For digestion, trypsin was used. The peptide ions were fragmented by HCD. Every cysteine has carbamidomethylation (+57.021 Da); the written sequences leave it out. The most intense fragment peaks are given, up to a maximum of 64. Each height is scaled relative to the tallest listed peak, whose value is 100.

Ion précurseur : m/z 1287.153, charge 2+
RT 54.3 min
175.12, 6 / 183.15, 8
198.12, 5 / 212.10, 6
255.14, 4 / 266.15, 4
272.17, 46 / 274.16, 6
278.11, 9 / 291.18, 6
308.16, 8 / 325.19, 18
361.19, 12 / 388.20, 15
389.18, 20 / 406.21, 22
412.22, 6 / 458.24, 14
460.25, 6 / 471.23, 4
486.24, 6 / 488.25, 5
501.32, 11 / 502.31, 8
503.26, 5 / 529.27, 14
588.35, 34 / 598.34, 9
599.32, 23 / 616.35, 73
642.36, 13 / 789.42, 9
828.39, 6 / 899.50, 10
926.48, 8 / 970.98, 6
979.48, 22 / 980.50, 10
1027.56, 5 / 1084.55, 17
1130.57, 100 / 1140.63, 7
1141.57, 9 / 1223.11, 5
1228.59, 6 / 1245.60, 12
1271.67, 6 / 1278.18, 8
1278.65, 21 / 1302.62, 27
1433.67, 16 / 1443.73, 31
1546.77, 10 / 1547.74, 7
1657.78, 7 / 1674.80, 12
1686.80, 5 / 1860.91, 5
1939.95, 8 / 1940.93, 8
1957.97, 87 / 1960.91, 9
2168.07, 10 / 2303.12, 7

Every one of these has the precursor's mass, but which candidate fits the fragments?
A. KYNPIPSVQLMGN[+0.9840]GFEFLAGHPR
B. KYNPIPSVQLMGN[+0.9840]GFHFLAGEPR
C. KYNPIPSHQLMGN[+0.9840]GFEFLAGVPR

It is B, KYNPIPSVQLMGN[+0.9840]GFHFLAGEPR. The matched b and y ions number 24 for A, 27 for B and 12 for C.

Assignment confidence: 0.99
Peak identities: [(1130.57, "y10"), (1957.97, "y18"), (616.35, "b5"), (272.17, "y2"), (588.35, "a5"), (1443.73, "b13"), (1302.62, "y12"), (599.32, "b5-17"), (406.21, "b3"), (979.48, "y18^2+"), (1278.65, "precursor-17^2+"), (389.18, "b3-17"), (325.19, "internal NPI"), (1084.55, "y20^2+"), (1433.67, "y13"), (388.20, "b3-18"), (529.27, "y5"), (458.24, "y4"), (642.36, "y6"), (1245.60, "y11"), (1674.80, "y15"), (1546.77, "y14"), (899.50, "b8"), (598.34, "b5-18"), (1141.57, "y21^2+"), (278.11, "internal YN"), (789.42, "y7"), (1940.93, "y18-17"), (1939.95, "y18-18"), (926.48, "y8"), (1657.78, "y15-17"), (1140.63, "b10"), (175.12, "y1"), (412.22, "internal PSVQ"), (212.10, "internal NP"), (1271.67, "b11"), (274.16, "b2-18"), (970.98, "y18-17^2+"), (486.24, "b4-17"), (1223.11, "y22^2+"), (488.25, "internal YNPI"), (503.26, "b4"), (1027.56, "b9"), (1860.91, "y17"), (255.14, "y2-17")]